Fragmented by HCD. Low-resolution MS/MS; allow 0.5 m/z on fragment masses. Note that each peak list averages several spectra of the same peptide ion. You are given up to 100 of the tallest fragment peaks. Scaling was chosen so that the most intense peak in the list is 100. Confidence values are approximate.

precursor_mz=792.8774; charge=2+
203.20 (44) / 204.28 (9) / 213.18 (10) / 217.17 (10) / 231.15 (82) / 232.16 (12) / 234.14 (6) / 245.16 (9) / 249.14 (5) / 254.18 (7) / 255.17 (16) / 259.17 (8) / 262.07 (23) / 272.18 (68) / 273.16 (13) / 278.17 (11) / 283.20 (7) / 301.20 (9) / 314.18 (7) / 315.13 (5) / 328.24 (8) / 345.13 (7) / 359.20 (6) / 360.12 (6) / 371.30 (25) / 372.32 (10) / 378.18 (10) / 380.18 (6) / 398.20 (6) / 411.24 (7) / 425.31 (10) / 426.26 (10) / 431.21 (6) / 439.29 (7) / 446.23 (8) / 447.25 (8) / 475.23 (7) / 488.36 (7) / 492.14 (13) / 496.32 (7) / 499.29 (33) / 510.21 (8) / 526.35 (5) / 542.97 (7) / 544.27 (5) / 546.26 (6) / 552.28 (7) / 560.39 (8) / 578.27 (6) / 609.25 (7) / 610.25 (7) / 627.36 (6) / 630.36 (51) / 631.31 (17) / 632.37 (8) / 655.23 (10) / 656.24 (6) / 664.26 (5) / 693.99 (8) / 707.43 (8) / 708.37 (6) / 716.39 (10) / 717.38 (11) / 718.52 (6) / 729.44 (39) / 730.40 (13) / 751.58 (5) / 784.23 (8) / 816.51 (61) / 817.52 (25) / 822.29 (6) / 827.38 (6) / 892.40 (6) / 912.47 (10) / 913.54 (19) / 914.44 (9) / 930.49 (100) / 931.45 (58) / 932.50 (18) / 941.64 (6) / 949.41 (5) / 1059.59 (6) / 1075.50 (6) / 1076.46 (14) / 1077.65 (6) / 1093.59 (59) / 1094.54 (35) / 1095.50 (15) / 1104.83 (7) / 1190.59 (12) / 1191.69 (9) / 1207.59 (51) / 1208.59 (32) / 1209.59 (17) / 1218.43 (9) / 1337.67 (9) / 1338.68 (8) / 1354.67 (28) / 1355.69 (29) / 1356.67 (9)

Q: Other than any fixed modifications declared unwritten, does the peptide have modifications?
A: Modifications to report: none.

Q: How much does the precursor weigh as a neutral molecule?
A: That works out to 1583.740 Da: (m/z − 1.00728) × 2.

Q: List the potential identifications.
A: {"TEFNYNSVMQVPR": 0.99}

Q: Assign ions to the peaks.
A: {"203.20": "a2", "213.18": "b2-H2O", "231.15": "b2", "254.18": "y2-H2O", "255.17": "y2-NH3", "272.18": "y2", "360.12": "b3-H2O", "371.30": "y3", "378.18": "b3", "475.23": "b4-NH3", "492.14": "b4", "499.29": "y4", "627.36": "a5", "630.36": "y5", "631.31": "y5 13C", "655.23": "b5", "729.44": "y6", "730.40": "y6 13C", "816.51": "y7", "817.52": "y7 13C", "912.47": "y8-H2O", "930.49": "y8", "931.45": "y8 13C", "1075.50": "y9-H2O", "1093.59": "y9", "1094.54": "y9 13C", "1190.59": "y10-NH3", "1191.69": "y10-NH3 13C", "1207.59": "y10", "1208.59": "y10 13C", "1337.67": "y11-NH3", "1338.68": "y11-NH3 13C", "1354.67": "y11", "1355.69": "y11 13C"}